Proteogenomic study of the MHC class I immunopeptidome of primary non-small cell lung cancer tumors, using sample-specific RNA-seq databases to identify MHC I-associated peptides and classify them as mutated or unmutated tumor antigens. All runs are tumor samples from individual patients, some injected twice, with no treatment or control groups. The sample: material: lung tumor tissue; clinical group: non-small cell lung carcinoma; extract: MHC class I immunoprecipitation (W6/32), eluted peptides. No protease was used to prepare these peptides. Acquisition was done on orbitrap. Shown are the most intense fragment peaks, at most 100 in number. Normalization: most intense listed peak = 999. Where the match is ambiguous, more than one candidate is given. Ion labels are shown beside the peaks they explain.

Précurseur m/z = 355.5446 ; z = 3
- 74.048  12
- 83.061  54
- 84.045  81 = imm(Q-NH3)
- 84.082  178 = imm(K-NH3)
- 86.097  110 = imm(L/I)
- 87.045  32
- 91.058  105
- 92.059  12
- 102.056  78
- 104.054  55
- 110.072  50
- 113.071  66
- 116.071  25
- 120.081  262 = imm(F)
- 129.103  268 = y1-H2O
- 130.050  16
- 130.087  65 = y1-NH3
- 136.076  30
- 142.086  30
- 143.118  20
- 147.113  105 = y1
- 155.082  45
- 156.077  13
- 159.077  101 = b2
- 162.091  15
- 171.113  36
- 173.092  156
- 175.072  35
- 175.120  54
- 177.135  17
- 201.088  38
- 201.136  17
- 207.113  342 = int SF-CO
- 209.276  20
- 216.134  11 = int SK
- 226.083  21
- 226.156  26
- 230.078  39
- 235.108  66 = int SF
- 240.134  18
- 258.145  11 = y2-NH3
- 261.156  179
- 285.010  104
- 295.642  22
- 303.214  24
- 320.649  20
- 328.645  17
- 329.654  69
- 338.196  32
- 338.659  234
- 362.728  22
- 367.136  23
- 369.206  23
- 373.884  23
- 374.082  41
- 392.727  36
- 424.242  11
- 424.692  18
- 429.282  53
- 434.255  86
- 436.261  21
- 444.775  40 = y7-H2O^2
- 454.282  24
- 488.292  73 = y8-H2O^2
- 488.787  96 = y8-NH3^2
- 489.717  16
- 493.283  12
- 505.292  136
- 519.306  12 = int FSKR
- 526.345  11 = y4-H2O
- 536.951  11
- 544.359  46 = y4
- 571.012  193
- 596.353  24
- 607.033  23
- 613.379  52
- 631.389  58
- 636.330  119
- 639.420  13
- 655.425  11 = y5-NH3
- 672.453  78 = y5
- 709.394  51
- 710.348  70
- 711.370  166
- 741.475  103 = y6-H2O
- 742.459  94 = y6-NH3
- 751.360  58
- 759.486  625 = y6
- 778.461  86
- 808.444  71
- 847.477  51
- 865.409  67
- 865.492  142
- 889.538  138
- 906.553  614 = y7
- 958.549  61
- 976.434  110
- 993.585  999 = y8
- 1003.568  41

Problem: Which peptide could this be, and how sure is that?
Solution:
1. ASFSKRIQK, probability 0.99

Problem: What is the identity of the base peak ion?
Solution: The ion observed at m/z 993.585 is y8. It represents the last 8 residues (SFSKRIQK), charge 1+.

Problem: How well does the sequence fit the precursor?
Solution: By calculation the m/z is 355.5452, which means an error of -1.7 ppm.

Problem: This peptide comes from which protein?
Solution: Histone deacetylase complex subunit SAP30 (SAP30, O75446), residues 83 to 91.